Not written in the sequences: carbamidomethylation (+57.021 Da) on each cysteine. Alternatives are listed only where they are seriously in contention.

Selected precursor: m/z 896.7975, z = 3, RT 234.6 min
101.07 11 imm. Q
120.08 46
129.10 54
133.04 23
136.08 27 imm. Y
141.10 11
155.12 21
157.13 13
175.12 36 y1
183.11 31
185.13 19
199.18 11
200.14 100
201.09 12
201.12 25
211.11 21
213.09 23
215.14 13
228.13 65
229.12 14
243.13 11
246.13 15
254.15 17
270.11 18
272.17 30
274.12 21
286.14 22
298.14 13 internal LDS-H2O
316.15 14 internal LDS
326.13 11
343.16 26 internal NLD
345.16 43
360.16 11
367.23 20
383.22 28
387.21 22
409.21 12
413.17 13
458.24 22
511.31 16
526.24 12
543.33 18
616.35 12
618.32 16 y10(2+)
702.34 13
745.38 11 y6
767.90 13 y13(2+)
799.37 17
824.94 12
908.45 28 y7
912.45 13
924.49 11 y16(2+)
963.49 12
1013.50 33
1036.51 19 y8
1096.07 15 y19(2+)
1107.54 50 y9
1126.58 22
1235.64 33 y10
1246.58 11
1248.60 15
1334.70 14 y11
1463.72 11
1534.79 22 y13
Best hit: NRNLDLDSIIAEVKAQYEEIAQR [fairly high, 90%]
Modified residues: none
Mass error: -6.4 ppm
Explained intensity: 26%
Bond coverage: 10 of 22
Observed mass: 2687.371 Da
Residues whose order the peaks leave open: N1-L4, D5-D7, S8-I10, A11-E12, E18-Q22

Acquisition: The sample was prepared from Homo sapiens. Experimental condition: material: peripheral blood mononuclear cells; treatment: inflammatory stimulation plus dexamethasone; extract: nuclear proteins; method: Q Exactive LC-MS/MS. Dissociation method: HCD.